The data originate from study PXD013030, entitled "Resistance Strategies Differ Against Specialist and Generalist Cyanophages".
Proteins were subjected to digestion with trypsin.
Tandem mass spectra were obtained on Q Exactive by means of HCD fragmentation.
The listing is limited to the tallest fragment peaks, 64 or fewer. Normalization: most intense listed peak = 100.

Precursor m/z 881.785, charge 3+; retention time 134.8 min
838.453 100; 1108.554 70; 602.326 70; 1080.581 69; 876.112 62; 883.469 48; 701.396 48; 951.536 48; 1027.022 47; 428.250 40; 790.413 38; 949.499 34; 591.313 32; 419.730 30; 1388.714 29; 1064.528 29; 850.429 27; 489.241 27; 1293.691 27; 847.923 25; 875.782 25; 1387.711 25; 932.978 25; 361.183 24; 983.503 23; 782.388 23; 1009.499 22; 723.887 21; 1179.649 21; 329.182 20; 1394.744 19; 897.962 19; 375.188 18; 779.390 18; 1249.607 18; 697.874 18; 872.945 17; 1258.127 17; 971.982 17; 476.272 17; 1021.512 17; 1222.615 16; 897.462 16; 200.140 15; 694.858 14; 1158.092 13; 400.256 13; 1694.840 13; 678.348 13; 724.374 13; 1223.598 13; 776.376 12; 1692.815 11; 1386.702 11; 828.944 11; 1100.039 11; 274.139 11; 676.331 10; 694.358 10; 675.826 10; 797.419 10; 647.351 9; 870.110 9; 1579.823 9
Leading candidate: no reliable match
Precursor neutral mass: 2642.333 Da